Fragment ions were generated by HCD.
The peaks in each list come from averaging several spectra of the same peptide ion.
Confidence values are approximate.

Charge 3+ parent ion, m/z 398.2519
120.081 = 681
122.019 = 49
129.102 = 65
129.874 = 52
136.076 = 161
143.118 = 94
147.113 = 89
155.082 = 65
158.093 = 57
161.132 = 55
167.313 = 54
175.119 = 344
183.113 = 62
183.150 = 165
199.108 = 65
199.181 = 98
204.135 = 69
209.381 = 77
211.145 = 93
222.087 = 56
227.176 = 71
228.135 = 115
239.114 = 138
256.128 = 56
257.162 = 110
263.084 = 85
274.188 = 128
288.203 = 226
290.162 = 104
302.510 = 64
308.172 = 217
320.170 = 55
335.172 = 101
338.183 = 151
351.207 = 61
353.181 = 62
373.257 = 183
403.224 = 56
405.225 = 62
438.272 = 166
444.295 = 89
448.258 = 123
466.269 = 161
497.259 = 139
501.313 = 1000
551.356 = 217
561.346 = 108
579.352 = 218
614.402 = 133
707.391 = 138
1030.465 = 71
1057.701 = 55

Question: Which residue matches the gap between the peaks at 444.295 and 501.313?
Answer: The interval measures 57.018 and matches glycine (G), residue mass 57.021.

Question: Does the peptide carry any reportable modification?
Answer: No, none.

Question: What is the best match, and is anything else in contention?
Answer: LPPGTIIGAVVR (prob. 99%)

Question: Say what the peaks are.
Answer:
internal PG 155.082
y1-NH3 158.093
y1 175.119
a2 183.150
internal II-CO 199.181
b2 211.145
internal II 227.176
internal GAV 228.135
internal PGT 256.128
y2-NH3 257.162
y2 274.188
internal PPGT 353.181
y3 373.257
a5 438.272
y4 444.295
b5-H2O 448.258
b5 466.269
y5 501.313
a6 551.356
b6-H2O 561.346
b6 579.352
y6 614.402

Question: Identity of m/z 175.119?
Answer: The peak at m/z 175.119 is assigned to y1, which represents the last residue (R), charge 1+.

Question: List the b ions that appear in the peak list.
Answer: b2, b5 and b6.